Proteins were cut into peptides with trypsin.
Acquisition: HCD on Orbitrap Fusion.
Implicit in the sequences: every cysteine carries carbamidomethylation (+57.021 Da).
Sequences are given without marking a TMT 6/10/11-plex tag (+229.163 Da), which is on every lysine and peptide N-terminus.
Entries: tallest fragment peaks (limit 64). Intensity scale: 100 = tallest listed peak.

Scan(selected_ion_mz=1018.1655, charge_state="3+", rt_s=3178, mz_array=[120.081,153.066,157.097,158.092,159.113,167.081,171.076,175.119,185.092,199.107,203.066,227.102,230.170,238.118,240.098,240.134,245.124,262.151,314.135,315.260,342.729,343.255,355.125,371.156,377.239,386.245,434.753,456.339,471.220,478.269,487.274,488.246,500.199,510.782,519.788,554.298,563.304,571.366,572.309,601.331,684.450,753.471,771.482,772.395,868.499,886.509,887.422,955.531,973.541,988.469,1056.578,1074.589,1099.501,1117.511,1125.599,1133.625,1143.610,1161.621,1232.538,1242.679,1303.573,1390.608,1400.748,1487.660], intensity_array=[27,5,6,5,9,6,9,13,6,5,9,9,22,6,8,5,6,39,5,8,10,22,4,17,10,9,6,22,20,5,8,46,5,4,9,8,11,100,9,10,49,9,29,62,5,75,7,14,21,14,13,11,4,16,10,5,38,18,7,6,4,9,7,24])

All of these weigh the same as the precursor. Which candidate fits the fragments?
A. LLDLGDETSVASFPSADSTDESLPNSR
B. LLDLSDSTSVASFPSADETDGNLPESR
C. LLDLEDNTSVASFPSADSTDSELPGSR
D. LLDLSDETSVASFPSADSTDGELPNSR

B, namely LLDLSDSTSVASFPSADETDGNLPESR.

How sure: 0.99
Fragment assignments: 120.081 -> imm. F; 157.097 -> internal-PS-CO; 158.092 -> y1-NH3+; 167.081 -> internal-PS-H2O; 175.119 -> y1+; 185.092 -> internal-PS; 199.107 -> internal-PE-CO; 203.066 -> internal-SD; 227.102 -> internal-PE; 230.170 -> intact tag; 245.124 -> y2-NH3+; 262.151 -> y2+; 314.135 -> internal-PES; 315.260 -> a1+; 343.255 -> b1+; 371.156 -> internal-PSAD; 456.339 -> b2+; 471.220 -> y4-NH3+; 488.246 -> y4+; 500.199 -> internal-PSADE; 571.366 -> b3+; 601.331 -> y5+; 684.450 -> b4+; 753.471 -> b5-H2O+; 771.482 -> b5+; 772.395 -> y7+; 868.499 -> b6-H2O+; 886.509 -> b6+; 887.422 -> y8+; 955.531 -> b7-H2O+; 973.541 -> b7+; 988.469 -> y9+; 1056.578 -> b8-H2O+; 1074.589 -> b8+; 1099.501 -> y10-H2O+; 1117.511 -> y10+; 1133.625 -> a9+; 1143.610 -> b9-H2O+; 1161.621 -> b9+; 1232.538 -> y11+; 1242.679 -> b10-H2O+; 1303.573 -> y12+; 1390.608 -> y13+; 1400.748 -> b12-H2O+; 1487.660 -> y14+